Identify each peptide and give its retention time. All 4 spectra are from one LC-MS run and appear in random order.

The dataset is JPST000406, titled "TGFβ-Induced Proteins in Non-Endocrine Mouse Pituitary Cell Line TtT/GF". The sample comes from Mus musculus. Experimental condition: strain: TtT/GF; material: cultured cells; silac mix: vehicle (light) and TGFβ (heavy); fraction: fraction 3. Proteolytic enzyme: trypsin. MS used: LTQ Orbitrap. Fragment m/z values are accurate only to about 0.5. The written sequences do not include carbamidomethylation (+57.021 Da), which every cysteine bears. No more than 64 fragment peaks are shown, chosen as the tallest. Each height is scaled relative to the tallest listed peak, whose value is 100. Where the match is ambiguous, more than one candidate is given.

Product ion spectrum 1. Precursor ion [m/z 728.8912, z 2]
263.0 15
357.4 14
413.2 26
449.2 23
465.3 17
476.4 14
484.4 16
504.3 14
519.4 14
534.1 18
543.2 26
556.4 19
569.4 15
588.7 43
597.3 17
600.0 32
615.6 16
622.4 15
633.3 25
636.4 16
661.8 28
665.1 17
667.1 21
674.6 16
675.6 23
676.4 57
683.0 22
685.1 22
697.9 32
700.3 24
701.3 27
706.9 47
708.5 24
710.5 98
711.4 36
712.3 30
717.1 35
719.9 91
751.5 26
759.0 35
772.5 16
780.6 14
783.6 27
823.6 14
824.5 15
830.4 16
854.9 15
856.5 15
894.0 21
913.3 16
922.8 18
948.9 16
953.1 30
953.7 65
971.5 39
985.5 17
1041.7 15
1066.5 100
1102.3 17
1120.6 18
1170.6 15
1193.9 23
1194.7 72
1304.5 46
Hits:
1. YVGALEDMLQALK[Label:13C(6)] (confidence 0.99)
Annotated peaks: 465.3 [y4] | 824.5 [y7] | 953.7 [y8] | 1066.5 [y9] | 534.1 [y9++] | 569.4 [y10++] | 1194.7 [y11] | 263.0 [b2] | 504.3 [b5] | 633.3 [b6] | 1120.6 [b10] | 1304.5 [b12] | 476.4 [a5] | 719.9 [p-H2O++]
Eluted at 88.7 min

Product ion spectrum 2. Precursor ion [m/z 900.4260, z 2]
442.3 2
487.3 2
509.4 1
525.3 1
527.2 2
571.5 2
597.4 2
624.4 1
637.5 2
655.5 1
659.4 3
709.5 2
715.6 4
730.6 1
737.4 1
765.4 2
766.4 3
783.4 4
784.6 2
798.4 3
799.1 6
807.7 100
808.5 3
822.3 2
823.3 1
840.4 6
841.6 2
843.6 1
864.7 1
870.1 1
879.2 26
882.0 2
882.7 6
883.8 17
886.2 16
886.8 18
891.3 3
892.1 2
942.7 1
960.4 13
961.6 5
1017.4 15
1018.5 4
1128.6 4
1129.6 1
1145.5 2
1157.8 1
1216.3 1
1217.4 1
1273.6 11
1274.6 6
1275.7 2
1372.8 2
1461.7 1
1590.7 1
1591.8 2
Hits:
1. GEPGSVGAQGPPGPSGEEGK[Label:13C(6)] (confidence 0.99)
Annotated peaks: 709.5 [y7] | 960.4 [y10] | 1273.6 [y14] | 807.7 [y18++] | 783.4 [b9] | 840.4 [b10] | 1590.7 [b18] | 1128.6 [y12-NH3] | 798.4 [y18-H2O++] | 822.3 [b10-H2O] | 1017.4 [y11 or b12-NH3] | 891.3 [p-H2O++] | 841.6 [b10 13C] | 961.6 [y10 13C] | 1129.6 [y12-NH3 13C] | 1274.6 [y14 13C]
Eluted at 33.9 min

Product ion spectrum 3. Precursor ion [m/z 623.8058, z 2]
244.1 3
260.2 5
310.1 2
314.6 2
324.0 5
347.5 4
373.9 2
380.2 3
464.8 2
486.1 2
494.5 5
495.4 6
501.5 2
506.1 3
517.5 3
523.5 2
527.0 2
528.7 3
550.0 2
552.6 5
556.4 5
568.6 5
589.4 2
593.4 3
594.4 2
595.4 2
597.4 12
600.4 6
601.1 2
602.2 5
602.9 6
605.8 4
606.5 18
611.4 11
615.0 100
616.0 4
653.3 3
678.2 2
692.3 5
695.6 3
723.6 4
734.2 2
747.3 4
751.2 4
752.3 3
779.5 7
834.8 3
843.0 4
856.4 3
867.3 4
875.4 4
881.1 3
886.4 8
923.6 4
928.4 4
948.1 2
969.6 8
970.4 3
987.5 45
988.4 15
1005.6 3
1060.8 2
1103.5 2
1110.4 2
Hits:
1. MQTYEVDLNK[Label:13C(6)] (confidence 0.99)
Annotated peaks: 380.2 [y3] | 495.4 [y4] | 723.6 [y6] | 886.4 [y7] | 987.5 [y8] | 260.2 [b2] | 653.3 [b5] | 867.3 [b7] | 969.6 [y8-H2O] | 615.0 [p-H2O++] | 988.4 [y8 13C]
Eluted at 47.0 min

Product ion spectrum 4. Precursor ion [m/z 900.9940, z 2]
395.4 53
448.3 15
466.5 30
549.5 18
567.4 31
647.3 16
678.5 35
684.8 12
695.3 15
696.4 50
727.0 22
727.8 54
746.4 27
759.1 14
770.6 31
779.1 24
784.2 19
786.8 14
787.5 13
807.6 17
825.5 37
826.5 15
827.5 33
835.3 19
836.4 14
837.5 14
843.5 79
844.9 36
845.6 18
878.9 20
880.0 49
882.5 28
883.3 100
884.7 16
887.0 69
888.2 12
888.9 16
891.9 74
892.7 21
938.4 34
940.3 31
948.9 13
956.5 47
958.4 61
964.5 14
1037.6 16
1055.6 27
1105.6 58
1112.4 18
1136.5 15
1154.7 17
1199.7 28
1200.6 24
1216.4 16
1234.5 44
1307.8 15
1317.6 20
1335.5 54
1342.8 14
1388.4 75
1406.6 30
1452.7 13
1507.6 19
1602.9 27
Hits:
1. TVM[Oxidation]DLAVVLFETATLR[Label:13C(6)] (confidence 0.99)
Annotated peaks: 395.4 [y3] | 466.5 [y4] | 567.4 [y5] | 696.4 [y6] | 843.5 [y7] | 956.5 [y8] | 1055.6 [y9] | 1154.7 [y10] | 727.8 [y13++] | 647.3 [b6] | 746.4 [b7] | 845.6 [b8] | 958.4 [b9] | 1105.6 [b10] | 1234.5 [b11] | 1335.5 [b12] | 1406.6 [b13] | 1507.6 [b14] | 448.3 [y4-H2O] | 1037.6 [y9-H2O] | 827.5 [b8-H2O] | 1317.6 [b12-H2O] | 1602.9 [b15-H2O] | 891.9 [p-H2O++]
Eluted at 109.8 min